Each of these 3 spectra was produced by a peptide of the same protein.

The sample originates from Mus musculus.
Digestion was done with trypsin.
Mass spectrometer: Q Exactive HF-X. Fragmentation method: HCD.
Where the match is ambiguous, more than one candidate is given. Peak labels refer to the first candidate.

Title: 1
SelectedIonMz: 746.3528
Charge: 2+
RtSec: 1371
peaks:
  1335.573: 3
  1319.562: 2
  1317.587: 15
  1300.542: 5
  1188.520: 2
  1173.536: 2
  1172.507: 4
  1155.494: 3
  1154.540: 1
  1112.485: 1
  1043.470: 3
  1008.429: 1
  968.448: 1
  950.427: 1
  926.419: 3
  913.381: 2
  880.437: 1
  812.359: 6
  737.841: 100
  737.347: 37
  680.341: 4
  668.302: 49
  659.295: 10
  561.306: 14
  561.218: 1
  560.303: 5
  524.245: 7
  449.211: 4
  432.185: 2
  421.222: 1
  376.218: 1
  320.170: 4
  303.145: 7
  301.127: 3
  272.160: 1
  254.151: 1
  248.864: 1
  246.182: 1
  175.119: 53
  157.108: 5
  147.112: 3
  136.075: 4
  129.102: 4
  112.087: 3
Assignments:
112.087,imm R-NH3
136.075,imm Y
157.108,y(1)-H2O
175.119,y(1)
303.145,b(2)-NH3
320.170,b(2)
421.222,a(3)
432.185,b(3)-NH3
449.211,b(3)
524.245,y(4)
659.295,b(10)++
680.341,y(5)
737.347,precursor-H2O++
737.841,precursor-NH3++
812.359,b(6)
880.437,y(7)
968.448,b(7)
1043.470,y(8)
1154.540,y(9)-H2O
1155.494,y(9)-NH3
1188.520,b(9)
1300.542,b(10)-NH3
1317.587,b(10)
Proposed peptides:
#1 YREYAERGYER (confidence 99%)

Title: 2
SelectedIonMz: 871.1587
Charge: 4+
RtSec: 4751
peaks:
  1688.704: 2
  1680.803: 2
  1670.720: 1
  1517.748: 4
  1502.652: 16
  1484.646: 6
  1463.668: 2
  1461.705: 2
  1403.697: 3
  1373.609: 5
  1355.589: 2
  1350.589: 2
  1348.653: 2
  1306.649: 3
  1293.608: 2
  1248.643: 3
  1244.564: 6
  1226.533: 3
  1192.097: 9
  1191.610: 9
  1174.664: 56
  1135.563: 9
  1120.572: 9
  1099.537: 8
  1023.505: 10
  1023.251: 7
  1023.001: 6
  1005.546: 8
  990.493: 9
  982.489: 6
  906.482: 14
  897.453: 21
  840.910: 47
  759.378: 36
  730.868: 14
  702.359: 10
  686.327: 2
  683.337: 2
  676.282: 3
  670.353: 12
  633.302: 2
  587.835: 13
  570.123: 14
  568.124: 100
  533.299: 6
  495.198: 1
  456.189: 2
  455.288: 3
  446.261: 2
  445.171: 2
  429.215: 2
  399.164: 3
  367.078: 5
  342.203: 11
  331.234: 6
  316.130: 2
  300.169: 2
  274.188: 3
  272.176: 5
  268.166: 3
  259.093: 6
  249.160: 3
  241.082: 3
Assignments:
241.082,EE-H2O internal
259.093,EE internal
272.176,WL-CO internal
300.169,WL internal
316.130,EW internal
331.234,y(3)
342.203,b(3)
399.164,PWD internal
429.215,EWL internal
445.171,EEW internal
446.261,y(4)
455.288,b(4)
456.189,GPWD internal
533.299,y(5)
670.353,y(6)
702.359,y(12)++
730.868,y(13)++
759.378,y(14)++
840.910,y(15)++
897.453,y(16)++
906.482,y(8)
990.493,y(17)++
1005.546,y(9)
1120.572,y(10)
1244.564,b(13)
1306.649,y(11)
1355.589,b(14)-H2O
1373.609,b(14)
1403.697,y(12)
1484.646,b(15)-H2O
1502.652,b(15)
1517.748,y(14)
1670.720,b(16)-H2O
1680.803,y(15)
Proposed peptides:
#1 LVELSGGTGGDEEEEWLYGGPWDVHVHSDLAK (confidence 99%)

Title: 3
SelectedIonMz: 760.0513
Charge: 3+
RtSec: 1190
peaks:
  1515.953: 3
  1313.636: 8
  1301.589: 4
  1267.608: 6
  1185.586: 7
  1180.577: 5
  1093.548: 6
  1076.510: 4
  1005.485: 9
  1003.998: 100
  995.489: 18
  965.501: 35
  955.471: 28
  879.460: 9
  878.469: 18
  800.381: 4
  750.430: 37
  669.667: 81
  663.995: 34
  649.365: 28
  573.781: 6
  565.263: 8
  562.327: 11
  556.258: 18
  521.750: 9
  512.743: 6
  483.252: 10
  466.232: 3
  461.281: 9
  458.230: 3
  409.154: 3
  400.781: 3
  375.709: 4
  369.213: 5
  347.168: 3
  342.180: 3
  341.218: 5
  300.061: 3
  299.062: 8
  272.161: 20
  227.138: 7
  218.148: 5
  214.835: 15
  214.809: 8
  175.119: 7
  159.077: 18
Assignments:
159.077,b(2)
272.161,b(3)
341.218,a(4)
369.213,b(4)
375.709,y(7)++
461.281,y(4)
483.252,y(9)++
562.327,y(5)
649.365,y(6)
669.667,y(19)+++
878.469,y(8)
955.471,y(18)++
965.501,y(9)
995.489,y(19)-NH3++
1003.998,y(19)++
1093.548,y(10)
1180.577,y(11)
1185.586,b(12)
1267.608,y(12)
1313.636,b(13)
Proposed peptides:
#1 TGLPPSRNSTSSQSQTSTASRK (confidence 99%)

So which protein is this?
Pre-mRNA 3'-end-processing factor FIP1 (Fip1l1, Q9D824).

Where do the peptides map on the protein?
LVELSGGTGGDEEEEWLYGGPWDVHVHSDLAK (9-40), TGLPPSRNSTSSQSQTSTASRK (242-263), YREYAERGYER (494-504).

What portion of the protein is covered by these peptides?
Sequence coverage is 11% (65 of 581 residues).